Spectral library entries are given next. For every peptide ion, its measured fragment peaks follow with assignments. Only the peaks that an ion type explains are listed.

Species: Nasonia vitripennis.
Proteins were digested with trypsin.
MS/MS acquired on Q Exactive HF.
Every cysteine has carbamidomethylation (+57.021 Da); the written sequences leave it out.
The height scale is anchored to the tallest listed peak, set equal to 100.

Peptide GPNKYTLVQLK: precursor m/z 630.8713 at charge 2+
1. 1001.542(11) <b9>
2. 992.620(14) <y8>
3. 873.484(18) <b8>
4. 864.519(47) <y7>
5. 774.409(18) <b7>
6. 701.463(30) <y6>
7. 622.355(14) <parent-NH3++>
8. 621.858(13) <parent-H2O++>
9. 560.281(14) <b5>
10. 487.324(14) <y4>
11. 397.220(15) <b4>
12. 388.255(16) <y3>
13. 380.192(11) <b4-NH3>
14. 371.229(14) <y3-NH3>
15. 370.245(13) <y3-H2O>
16. 260.197(29) <y2>
17. 155.081(27) <b2>
18. 147.113(46) <y1>
19. 136.076(25) <immonium Y>
20. 130.087(21) <y1-NH3>
21. 129.102(100) <y1-H2O>
22. 127.087(31) <a2>
23. 101.071(15) <immonium Q>
24. 87.056(23) <immonium N>
P(correct): 99%

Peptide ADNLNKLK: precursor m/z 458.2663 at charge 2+
1. 502.333(16) <y4>
2. 422.745(15) <y7++>
3. 365.234(13) <y6++>
4. 301.114(16) <b3>
5. 187.071(23) <b2>
6. 159.077(22) <a2>
7. 147.112(73) <y1>
8. 130.086(35) <y1-NH3>
9. 129.102(100) <y1-H2O>
10. 87.056(22) <immonium N>
11. 86.097(60) <immonium L/I>
12. 84.081(55) <immonium K-NH3>
P(correct): 99%

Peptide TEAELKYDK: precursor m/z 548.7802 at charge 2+
1. 866.459(71) <y7>
2. 835.407(34) <b7>
3. 795.419(14) <y6>
4. 666.386(21) <y5>
5. 553.296(14) <y4>
6. 489.244(12) <y8-H2O++>
7. 433.732(16) <y7++>
8. 425.204(21) <y3>
9. 302.134(11) <b3>
10. 231.097(83) <b2>
11. 203.102(99) <a2>
12. 147.113(46) <y1>
13. 136.076(67) <immonium Y>
14. 130.086(20) <y1-NH3>
15. 129.102(100) <y1-H2O>
16. 102.055(14) <immonium E>
17. 86.097(20) <immonium L/I>
18. 84.081(42) <immonium K-NH3>
19. 84.045(12) <immonium E-H2O>
P(correct): 99%

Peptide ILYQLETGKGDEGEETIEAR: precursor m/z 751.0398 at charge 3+
1. 1205.530(55) <y11>
2. 1033.480(25) <y9>
3. 1012.972(81) <y18++>
4. 931.439(31) <y17++>
5. 922.930(55) <y17-NH3++>
6. 922.445(18) <y17-H2O++>
7. 904.434(28) <y8>
8. 867.412(70) <y16++>
9. 810.871(33) <y15++>
10. 802.364(32) <y15-NH3++>
11. 801.869(20) <y15-H2O++>
12. 746.345(50) <y14++>
13. 718.376(25) <y6>
14. 589.330(24) <y5>
15. 405.212(24) <int LYQ>
16. 292.129(60) <int YQ>
17. 246.155(37) <y2>
18. 242.149(18) <int QL>
19. 227.175(73) <b2>
20. 214.155(19) <int QL-CO>
21. 199.180(100) <a2>
22. 186.123(91) <int GK>
23. 175.119(31) <y1>
P(correct): 99%

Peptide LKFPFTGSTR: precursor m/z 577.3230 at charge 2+
1. 912.456(48) <y8>
2. 765.388(100) <y7>
3. 668.337(9) <y6>
4. 521.271(10) <y5>
5. 456.731(13) <y8++>
6. 389.254(36) <b3>
7. 383.198(12) <y7++>
8. 371.243(10) <b3-H2O>
9. 242.186(40) <b2>
10. 175.118(16) <y1>
11. 120.081(42) <immonium F>
12. 86.097(59) <immonium L/I>
13. 84.081(26) <immonium K-NH3>
P(correct): 99%

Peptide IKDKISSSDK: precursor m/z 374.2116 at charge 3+
1. 764.412(4) <y7>
2. 636.320(4) <y6>
3. 523.235(23) <y5>
4. 504.274(21) <y9++>
5. 495.758(11) <y9-NH3++>
6. 440.224(5) <y8++>
7. 436.202(4) <y4>
8. 329.217(4) <a3>
9. 262.139(4) <y2>
10. 244.129(6) <y2-H2O>
11. 147.113(21) <y1>
12. 130.086(13) <y1-NH3>
13. 129.102(100) <y1-H2O>
14. 86.097(63) <immonium L/I>
15. 84.081(47) <immonium K-NH3>
P(correct): 99%